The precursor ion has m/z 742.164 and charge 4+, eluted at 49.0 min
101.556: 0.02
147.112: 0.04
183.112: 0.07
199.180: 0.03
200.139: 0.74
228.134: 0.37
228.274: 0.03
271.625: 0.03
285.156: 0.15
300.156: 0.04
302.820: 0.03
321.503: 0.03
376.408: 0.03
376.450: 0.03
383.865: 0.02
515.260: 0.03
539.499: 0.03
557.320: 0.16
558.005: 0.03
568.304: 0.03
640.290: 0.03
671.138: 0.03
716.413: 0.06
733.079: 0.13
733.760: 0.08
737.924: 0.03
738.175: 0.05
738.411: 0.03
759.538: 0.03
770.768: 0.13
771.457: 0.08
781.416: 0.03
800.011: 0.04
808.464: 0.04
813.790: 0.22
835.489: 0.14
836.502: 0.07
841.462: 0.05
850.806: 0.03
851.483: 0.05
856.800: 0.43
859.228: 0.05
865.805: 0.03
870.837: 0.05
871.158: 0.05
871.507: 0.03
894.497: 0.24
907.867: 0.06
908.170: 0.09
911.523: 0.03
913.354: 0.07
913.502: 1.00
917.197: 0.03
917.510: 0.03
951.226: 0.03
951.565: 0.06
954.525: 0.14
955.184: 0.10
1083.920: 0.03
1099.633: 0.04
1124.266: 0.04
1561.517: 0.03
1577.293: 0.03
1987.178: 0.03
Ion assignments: 147.112 y1 +K; 894.497 y7; 835.489 y14^2; 557.320 y14^3; 733.079 y19^3; 770.768 y20^3 +L; 813.790 y21^3 +E; 856.800 y22^3 +E; 913.502 y24^3 +GL; 228.134 b2 +NL; 285.156 b3 +G; 200.139 a2; 300.156 GLE internal
Match: NLGLEELGIELDPRGRIPVNTRFQTK (90%)
Formula: C130H217N39O40
Theoretical neutral mass: 2964.6145 Da
Share of listed intensity explained: 64%
Bonds covered: 9 of 25
Protein match: Dihydrolipoyl dehydrogenase, mitochondrial (DLD, P09622)
Location: 321-346
Taxon: Homo sapiens
Order taken from the database: N1-L2, G8-D12, P13-V19, N20-T25

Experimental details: The analysed material came from Homo sapiens. Protease used: trypsin. Precursor fragmentation: HCD.